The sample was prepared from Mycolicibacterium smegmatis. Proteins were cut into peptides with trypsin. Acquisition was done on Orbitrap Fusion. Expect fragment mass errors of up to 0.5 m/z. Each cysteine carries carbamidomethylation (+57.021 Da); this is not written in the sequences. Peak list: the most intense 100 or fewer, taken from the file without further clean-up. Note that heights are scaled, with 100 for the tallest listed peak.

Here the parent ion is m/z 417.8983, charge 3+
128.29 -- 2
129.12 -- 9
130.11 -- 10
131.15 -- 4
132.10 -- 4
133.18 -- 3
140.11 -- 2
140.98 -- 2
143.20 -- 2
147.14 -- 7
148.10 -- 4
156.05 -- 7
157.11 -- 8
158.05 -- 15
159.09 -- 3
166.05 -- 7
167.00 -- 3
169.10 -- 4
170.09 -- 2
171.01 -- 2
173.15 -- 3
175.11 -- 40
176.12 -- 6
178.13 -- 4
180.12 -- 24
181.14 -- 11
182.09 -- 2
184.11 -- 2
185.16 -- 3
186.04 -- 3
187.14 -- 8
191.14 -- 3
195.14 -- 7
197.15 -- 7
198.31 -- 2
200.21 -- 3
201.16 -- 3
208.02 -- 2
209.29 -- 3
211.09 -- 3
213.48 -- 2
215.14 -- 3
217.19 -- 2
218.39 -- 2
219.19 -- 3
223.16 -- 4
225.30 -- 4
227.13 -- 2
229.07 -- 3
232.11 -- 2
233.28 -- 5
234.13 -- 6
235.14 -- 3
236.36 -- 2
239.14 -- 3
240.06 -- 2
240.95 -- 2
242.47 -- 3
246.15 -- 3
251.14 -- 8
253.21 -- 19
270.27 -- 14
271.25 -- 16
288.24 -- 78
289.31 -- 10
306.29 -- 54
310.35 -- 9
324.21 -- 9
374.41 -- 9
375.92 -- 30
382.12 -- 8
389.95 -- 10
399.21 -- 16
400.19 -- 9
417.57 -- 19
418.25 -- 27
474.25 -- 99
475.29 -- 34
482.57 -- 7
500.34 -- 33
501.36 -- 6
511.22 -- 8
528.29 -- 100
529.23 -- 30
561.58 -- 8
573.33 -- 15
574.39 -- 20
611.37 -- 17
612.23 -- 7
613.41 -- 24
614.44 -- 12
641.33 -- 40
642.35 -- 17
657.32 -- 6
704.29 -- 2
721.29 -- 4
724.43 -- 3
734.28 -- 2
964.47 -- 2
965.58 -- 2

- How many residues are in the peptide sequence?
  It contains 10 residues.

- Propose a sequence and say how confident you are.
  #1 LREELHGEIR [0.99]

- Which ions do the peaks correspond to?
  157.11 y1-H2O, 158.05 y1-NH3, 175.11 y1, 253.21 b2-NH3, 270.27 b2, 271.25 y2-NH3, 288.24 y2, 306.29 y5++, 382.12 b3-NH3, 389.95 b6++, 399.21 b3, 474.25 y4, 475.29 y4 isotope, 500.34 a4, 511.22 b4-NH3, 528.29 b4, 529.23 b4 isotope, 611.37 y5, 612.23 y5 isotope, 641.33 b5, 642.35 b5 isotope, 724.43 y6, 964.47 b8